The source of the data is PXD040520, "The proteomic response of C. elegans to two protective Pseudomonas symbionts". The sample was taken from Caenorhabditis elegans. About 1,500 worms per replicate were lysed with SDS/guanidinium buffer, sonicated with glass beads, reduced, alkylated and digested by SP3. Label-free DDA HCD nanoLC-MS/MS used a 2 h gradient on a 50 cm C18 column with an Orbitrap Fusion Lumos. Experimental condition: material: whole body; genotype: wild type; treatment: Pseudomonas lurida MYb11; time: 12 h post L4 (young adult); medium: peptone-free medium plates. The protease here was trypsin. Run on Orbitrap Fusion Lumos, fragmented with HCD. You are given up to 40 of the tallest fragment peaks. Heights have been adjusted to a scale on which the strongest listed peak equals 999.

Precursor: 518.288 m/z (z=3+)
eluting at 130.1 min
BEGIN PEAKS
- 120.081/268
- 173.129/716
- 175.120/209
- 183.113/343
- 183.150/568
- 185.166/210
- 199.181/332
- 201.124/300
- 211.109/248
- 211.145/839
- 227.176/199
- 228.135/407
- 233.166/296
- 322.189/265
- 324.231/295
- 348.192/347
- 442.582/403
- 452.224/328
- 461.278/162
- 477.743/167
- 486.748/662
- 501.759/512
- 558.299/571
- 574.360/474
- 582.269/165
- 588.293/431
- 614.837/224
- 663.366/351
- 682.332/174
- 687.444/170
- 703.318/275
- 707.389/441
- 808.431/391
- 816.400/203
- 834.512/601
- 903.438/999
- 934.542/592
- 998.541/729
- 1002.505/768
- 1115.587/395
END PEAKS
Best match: LNPLIVSLDHEFR - 0.99
Modified residues: none
Elemental formula: C71H113N19O20
Intensity explained: 65%
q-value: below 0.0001
Protein match: MATH domain-containing protein (pqn-87, G2HK03)
Protein positions: 724-736
Organism: Caenorhabditis elegans
Residues whose order the peaks leave open: L1-N2, H10-E11
Labelled peaks:
BEGIN PEAKS
- 120.081/268 imm. F
- 173.129/716 SL-CO internal
- 175.120/209 y1
- 183.113/343 SL-H2O internal
- 183.150/568 PL-CO internal
- 185.166/210 ?
- 199.181/332 LI-CO internal
- 201.124/300 SL internal
- 211.109/248 b2-NH3
- 211.145/839 PL internal
- 227.176/199 LI internal
- 228.135/407 b2
- 233.166/296 ?
- 322.189/265 y2
- 324.231/295 PLI internal
- 348.192/347 ?
- 442.582/403 y11^3
- 452.224/328 y7^2
- 461.278/162 ?
- 477.743/167 ?
- 486.748/662 ?
- 501.759/512 y8^2
- 558.299/571 y9^2
- 574.360/474 ?
- 582.269/165 ?
- 588.293/431 y4
- 614.837/224 y10^2
- 663.366/351 y11^2
- 682.332/174 ?
- 687.444/170 ?
- 703.318/275 y5
- 707.389/441 ?
- 808.431/391 ?
- 816.400/203 y6
- 834.512/601 ?
- 903.438/999 y7
- 934.542/592 ?
- 998.541/729 ?
- 1002.505/768 y8
- 1115.587/395 y9
END PEAKS